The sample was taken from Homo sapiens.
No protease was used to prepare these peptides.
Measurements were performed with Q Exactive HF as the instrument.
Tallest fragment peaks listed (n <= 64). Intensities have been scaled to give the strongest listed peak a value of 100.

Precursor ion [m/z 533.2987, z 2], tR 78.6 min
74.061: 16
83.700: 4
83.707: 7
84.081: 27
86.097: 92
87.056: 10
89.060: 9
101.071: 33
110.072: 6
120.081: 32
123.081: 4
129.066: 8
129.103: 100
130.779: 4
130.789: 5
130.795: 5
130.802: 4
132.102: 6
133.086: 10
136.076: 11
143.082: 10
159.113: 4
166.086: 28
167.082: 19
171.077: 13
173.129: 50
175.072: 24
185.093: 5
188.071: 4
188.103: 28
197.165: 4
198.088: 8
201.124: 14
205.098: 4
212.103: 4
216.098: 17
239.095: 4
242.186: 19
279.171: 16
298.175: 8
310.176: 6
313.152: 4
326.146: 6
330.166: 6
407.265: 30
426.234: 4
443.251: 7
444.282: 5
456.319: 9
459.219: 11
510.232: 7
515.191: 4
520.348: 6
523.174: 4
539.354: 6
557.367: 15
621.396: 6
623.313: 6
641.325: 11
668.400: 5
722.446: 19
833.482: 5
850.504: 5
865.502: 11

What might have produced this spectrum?
NTQTTIKLF
Probability correct: 99%

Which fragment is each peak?
74.061 immonium T; 84.081 immonium K-NH3; 86.097 immonium L/I; 87.056 a1; 101.071 immonium Q; 120.081 immonium F; 166.086 y1; 188.103 a2; 198.088 b2-H2O; 216.098 b2; 279.171 y2; 326.146 b3-H2O; 407.265 y3; 444.282 TTIK internal; 456.319 TIKL internal; 520.348 y4; 621.396 y5; 641.325 b6-H2O; 722.446 y6; 833.482 y7-NH3; 850.504 y7

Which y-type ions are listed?
y1, y2, y3, y4, y5, y6 and y7.

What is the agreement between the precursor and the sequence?
The calculated m/z equals 533.3006; accordingly, the error equals -3.5 ppm.

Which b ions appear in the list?
b2.

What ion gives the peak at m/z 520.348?
What appears at m/z 520.348 is y4, namely the last 4 residues (IKLF), charge 1+.